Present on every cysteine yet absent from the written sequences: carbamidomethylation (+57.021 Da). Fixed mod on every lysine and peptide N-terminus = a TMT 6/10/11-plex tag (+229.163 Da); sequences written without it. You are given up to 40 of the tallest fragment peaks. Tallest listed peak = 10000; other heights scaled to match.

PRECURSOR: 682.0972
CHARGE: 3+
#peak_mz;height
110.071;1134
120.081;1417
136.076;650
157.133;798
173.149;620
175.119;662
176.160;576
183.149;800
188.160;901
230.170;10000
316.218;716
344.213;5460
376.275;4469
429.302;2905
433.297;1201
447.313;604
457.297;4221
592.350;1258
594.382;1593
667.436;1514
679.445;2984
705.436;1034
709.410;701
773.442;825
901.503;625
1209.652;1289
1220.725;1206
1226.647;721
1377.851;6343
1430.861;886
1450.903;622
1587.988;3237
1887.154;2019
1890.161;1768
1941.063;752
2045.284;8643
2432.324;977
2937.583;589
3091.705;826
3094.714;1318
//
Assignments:
- imm(F), 120.081
- whole tag, 230.170
- a1, 316.218
- b1, 344.213
- y1, 376.275
- a2, 429.302
- y2, 447.313
- b2, 457.297
- y3, 594.382
- b4, 667.436
- y4, 709.410
- y8, 1377.851
- b9, 1450.903
- y10, 1587.988
Top hit: NIPIPTLKDFAK
Est. probability: 99%
Modifications: only the fixed ones | Monoisotopic mass: 2043.2701 Da | Precursor mass error: -0.2 ppm | Backbone bonds with an ion: 7 of 11 | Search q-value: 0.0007 | From protein: Tropomodulin-3 (TMOD3, Q9NYL9) | Position in protein: 210-221 | Protein's organism: Homo sapiens

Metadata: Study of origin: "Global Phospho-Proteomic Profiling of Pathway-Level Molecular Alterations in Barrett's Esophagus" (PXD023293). Sample from Homo sapiens. Recorded for this sample: material: esophageal biopsy; multiplexed: Barrett's esophagus, paired adjacent normal and non-Barrett's control biopsies. Proteins were proteolysed with trypsin. Acquired on Q Exactive HF-X. Multiply charged fragments may be listed at their singly charged m/z, since the data were charge-deconvoluted.